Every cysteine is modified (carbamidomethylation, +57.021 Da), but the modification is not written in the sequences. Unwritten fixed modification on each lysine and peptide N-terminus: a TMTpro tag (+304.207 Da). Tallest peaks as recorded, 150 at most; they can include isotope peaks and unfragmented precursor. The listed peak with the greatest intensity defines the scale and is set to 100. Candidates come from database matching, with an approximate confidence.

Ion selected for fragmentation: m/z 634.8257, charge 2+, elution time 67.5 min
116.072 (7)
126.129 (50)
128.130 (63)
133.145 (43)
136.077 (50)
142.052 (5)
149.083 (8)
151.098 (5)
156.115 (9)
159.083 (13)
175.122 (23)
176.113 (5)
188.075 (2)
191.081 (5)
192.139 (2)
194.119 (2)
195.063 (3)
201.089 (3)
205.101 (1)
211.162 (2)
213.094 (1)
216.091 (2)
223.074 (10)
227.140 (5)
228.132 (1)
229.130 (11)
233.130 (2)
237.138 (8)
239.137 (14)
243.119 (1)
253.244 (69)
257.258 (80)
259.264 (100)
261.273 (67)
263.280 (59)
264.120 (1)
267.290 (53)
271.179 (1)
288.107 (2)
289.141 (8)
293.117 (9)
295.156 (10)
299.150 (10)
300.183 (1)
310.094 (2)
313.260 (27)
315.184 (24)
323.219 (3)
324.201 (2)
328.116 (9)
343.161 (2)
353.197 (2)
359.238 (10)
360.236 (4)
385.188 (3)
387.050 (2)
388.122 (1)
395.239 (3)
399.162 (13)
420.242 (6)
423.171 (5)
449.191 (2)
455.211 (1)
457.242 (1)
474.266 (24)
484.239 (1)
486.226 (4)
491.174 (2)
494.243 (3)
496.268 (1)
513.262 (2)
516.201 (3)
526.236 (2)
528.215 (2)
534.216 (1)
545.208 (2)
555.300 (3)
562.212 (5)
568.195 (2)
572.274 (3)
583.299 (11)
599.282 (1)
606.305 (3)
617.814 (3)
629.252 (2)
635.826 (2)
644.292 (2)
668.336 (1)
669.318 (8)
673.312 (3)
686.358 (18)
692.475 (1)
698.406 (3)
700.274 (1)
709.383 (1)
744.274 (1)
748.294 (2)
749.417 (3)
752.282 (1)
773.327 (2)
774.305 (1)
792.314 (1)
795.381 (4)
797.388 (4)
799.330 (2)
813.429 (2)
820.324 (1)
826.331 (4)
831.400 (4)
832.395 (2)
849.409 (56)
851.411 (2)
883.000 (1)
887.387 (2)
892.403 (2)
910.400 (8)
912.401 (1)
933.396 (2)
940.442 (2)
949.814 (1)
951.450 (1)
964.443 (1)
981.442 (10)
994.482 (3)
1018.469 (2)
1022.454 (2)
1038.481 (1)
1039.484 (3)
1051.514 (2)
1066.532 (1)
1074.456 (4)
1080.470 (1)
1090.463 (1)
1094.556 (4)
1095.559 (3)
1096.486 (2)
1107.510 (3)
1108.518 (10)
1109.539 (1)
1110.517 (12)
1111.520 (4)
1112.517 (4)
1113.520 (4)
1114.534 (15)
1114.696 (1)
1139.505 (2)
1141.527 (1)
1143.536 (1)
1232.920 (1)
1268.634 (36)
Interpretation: DYPDDAIR (0.99)
Mass error: -0.1 ppm; Share of listed intensity explained: 35%; Backbone bonds with an ion: 7 of 7; Observed mass: 1267.637 Da
Explained peaks: {"126.13": "tag reporter", "128.13": "tag reporter", "133.15": "tag reporter", "136.08": "immonium Y", "175.12": "y1", "271.18": "y2-NH3", "295.16": "y5^2+", "328.12": "int(PDD)", "359.24": "y3", "420.24": "b1", "457.24": "y4-NH3", "474.27": "y4", "491.17": "int(YPDD)", "555.30": "a2", "572.27": "y5-NH3", "583.30": "b2", "668.34": "y6-H2O", "669.32": "y6-NH3", "686.36": "y6", "795.38": "b4", "831.40": "y7-H2O", "849.41": "y7", "892.40": "b5-H2O", "910.40": "b5", "981.44": "b6", "1268.63": "prec"}

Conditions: The sample was prepared from Cricetulus griseus. Sample details: run type: fraction series; strain: CHO-K1 GS; material: cells; extract: tryptic peptides, high pH reversed-phase fraction; fraction: fraction 1. The digesting enzyme was trypsin. The instrument used was timsTOF Pro.